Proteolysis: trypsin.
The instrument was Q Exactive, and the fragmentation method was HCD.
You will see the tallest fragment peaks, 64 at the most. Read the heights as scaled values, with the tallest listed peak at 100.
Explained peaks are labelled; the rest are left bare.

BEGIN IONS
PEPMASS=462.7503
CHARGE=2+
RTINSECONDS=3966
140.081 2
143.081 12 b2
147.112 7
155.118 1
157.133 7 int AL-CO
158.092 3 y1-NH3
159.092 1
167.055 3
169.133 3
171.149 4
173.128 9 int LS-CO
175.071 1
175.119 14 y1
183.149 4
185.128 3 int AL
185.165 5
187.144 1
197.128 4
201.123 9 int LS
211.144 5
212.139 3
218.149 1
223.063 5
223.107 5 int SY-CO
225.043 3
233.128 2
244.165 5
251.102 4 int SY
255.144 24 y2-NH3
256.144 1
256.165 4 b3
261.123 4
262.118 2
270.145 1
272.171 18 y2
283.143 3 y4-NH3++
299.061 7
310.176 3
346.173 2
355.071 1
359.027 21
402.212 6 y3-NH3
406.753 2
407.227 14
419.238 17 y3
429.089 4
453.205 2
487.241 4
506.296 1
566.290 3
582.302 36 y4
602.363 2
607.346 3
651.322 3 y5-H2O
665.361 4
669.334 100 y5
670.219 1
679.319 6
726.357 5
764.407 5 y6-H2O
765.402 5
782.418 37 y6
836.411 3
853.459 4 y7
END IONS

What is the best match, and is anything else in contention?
{"AALSYFPR": "confident, 99%"}

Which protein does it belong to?
Olfactomedin-like protein 3 (Olfml3, B0BNI5), residues 360 to 367.

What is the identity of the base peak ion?
m/z 669.334: y5, the last 5 residues (SYFPR), charge 1+.